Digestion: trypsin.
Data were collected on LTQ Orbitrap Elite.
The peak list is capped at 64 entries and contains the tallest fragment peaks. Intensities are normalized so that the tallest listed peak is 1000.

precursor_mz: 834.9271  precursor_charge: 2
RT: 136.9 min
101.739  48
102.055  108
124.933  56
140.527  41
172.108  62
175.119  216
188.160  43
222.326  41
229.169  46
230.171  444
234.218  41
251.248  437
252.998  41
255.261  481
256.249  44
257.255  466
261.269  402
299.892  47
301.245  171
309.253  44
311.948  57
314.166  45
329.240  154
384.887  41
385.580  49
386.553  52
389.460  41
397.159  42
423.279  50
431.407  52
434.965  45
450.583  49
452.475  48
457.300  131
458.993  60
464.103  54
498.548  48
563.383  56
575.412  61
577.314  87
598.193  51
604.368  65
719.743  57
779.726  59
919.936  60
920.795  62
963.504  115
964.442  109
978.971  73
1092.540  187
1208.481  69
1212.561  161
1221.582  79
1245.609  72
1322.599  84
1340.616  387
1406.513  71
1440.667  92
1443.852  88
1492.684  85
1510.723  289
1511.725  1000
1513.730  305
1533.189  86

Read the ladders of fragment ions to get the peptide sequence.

The neutral mass is 1667.840 Da for the 2+ precursor at m/z 834.9271.

The y-ion series, read from the C-terminus, with a start of 19.018 (water plus a proton):
y1 175.119: +156.101 = R
y 577.314: +402.195 = residues not identified by this step
y 964.442: +387.128 = residues not identified by this step
y 1212.561: +248.119 = a gap (could be F + T, in either order)
y 1340.616: +128.055 = Q
The whole peptide (MH+) lies 328.23 above the last y ion, matching V with the terminal +229.16

b series (read from the N-terminus; start 1.007, a proton):
b1 329.240: +328.233 = V with the terminal +229.16
b2 457.300: +128.060 = Q
b3 604.368: +147.068 = F
b 963.504: +359.136 = residues not identified by this step
b 1092.540: +129.036 = E

Joining the ladders at b 604.368 and y 964.442: 101.04 = T
Joining the ladders at b 963.504 and y 964.442: 258.09 = tentatively E + E

What the steps support is [TMT6plex]-VQFT<gap 258.09>E<gap 402.195>R; they leave the rest open.

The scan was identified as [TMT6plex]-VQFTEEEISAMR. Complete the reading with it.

258.09: EE, 258.085 by calculation
402.195: ISAM, 402.194 by calculation
Peptide mass: 1667.839 Da (calculated).

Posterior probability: 99%
Fragment ions: 102.055 [imm. E], 175.119 [y1+], 230.171 [tag ion], 301.245 [a1+], 329.240 [b1+], 457.300 [b2+], 577.314 [y5+], 604.368 [b3+], 963.504 [b6+], 964.442 [y8+], 1092.540 [b7+], 1212.561 [y10+], 1322.599 [y11-H2O+], 1340.616 [y11+]